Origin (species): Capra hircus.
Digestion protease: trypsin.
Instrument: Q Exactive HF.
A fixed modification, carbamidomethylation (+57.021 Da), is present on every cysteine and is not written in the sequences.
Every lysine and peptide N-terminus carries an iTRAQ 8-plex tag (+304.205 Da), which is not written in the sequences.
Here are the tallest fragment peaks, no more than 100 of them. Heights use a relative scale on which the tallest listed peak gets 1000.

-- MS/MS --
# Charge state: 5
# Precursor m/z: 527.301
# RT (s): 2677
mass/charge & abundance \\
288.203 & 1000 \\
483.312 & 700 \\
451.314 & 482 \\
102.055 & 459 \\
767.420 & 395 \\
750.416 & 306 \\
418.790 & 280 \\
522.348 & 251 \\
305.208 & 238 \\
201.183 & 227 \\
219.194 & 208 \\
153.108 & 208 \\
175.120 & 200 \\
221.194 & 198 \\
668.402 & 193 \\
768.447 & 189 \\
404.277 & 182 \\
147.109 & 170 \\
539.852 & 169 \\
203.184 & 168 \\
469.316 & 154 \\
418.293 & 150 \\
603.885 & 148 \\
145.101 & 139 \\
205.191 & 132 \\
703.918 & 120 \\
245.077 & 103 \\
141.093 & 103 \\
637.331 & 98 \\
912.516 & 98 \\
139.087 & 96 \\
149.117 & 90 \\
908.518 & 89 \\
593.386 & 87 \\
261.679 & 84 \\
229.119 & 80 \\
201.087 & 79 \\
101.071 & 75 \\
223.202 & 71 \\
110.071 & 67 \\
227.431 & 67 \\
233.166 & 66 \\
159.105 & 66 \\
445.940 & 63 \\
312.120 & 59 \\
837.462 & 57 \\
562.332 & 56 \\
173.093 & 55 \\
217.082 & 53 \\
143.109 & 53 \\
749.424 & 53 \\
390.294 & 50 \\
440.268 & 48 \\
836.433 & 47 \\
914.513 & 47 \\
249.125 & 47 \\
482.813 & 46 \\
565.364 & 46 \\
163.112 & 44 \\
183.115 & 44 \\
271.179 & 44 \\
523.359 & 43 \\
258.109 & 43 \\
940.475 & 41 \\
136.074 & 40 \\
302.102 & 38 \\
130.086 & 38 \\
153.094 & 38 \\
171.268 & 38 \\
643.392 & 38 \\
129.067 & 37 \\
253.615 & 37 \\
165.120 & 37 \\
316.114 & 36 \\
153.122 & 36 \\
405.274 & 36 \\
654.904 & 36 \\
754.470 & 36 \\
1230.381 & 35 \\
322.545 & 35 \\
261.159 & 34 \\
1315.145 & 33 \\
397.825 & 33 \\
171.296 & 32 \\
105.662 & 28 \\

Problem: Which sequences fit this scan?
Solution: VKEIQEAEFLDEAAK [99%]

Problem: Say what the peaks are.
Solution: {"b3++": 483.312, "y1+": 451.314, "Imm-E": 102.055, "b2++": 418.790, "y2+": 522.348, "cleaved tag": 305.208, "b6++": 668.402, "b8++": 768.447, "b1+": 404.277, "b4++": 539.852, "b5++": 603.885, "b7++": 703.918, "y3+": 593.386, "y2++": 261.679, "Imm-Q": 101.071, "y5+": 837.462, "internal-DEA": 316.114}

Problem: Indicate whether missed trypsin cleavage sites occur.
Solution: The number of missed sites is 1: after K2.

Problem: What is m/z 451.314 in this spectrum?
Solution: Peak at m/z 451.314, assigned y1+: the last residue (K), charge 1+.

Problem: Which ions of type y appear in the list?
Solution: y1, y2, y3 and y5.